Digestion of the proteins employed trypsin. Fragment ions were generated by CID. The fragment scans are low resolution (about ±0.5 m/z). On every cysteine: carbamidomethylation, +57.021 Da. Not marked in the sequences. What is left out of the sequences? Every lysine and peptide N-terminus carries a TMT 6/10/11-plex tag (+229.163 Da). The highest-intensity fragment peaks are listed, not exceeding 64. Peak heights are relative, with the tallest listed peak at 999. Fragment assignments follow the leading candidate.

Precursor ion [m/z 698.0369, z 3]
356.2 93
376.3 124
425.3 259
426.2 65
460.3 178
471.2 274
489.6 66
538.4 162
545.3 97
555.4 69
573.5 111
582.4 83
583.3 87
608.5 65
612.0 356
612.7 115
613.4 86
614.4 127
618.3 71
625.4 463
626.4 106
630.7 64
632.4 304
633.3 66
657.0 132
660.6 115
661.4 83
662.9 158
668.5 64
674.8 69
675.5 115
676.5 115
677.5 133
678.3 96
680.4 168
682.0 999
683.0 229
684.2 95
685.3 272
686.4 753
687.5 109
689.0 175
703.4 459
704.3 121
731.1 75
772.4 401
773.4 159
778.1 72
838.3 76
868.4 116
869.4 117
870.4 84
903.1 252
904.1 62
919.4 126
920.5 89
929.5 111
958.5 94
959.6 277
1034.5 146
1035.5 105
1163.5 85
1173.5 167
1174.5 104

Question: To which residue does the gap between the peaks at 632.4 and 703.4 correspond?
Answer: Gap of 71.0 observed, consistent with residue mass 71.0 for alanine (A).

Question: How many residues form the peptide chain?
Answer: Peptide length = 16 residues.

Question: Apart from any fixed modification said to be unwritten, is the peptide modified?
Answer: No reportable modification.

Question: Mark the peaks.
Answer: 425.3: y3, 460.3: y7^2, 538.4: y4, 545.3: b3, 582.4: y9^2, 608.5: y5-17, 625.4: y5, 626.4: y5 13C, 632.4: b4, 633.3: b4 13C, 686.4: y11-18^2, 703.4: b5, 704.3: b5 13C, 731.1: y12^2, 772.4: y6, 773.4: y6 13C, 778.1: b12^2, 903.1: b14^2, 919.4: y7, 920.5: y7 13C, 929.5: b7, 959.6: b15^2, 1034.5: y8, 1035.5: y8 13C, 1163.5: y9, 1173.5: b9, 1174.5: b9 13C

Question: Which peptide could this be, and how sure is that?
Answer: TLTSAPEEDFFSIHIR (high)